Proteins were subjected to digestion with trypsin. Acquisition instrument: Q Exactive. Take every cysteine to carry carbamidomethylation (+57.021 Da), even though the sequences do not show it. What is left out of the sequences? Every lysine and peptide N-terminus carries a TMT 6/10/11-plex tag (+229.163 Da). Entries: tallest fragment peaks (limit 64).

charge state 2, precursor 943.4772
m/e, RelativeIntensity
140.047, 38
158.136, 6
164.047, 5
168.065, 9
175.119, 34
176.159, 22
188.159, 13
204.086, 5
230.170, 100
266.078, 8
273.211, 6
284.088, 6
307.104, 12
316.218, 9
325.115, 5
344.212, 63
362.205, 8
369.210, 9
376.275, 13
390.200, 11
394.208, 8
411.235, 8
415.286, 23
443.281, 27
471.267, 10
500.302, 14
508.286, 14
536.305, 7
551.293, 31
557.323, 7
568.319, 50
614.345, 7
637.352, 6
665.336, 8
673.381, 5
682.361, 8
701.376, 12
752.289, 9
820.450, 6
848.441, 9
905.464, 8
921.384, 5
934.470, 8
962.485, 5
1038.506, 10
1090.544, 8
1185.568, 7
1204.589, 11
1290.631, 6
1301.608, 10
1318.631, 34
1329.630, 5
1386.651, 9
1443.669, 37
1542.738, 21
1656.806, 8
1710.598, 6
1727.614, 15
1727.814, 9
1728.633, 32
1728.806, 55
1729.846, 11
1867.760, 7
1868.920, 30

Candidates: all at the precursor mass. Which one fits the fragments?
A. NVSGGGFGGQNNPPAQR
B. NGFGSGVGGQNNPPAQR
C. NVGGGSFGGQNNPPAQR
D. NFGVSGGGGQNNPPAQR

The answer is NVGGGSFGGQNNPPAQR, option C.

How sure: 99%
Fragment matches: y(1) at 175.119 | y(4) at 471.267 | y(5) at 568.319 | y(6) at 682.361 | y(10) at 1038.506 | y(11) at 1185.568 | y(13) at 1329.630 | y(14) at 1386.651 | y(15) at 1443.669 | y(16) at 1542.738 | b(1) at 344.212 | b(2) at 443.281 | b(3) at 500.302 | b(4) at 557.323 | b(5) at 614.345 | b(6) at 701.376 | b(7) at 848.441 | b(8) at 905.464 | b(9) at 962.485 | b(10) at 1090.544 | b(11) at 1204.589 | b(12) at 1318.631 | y(5)-NH3 at 551.293 | y(6)-NH3 at 665.336 | b(12)-NH3 at 1301.608 | a(1) at 316.218 | a(2) at 415.286 | a(6) at 673.381 | a(7) at 820.450 | a(12) at 1290.631 | prec-H2O 2+ at 934.470 | internal PPAQ at 394.208 | tag ion at 230.170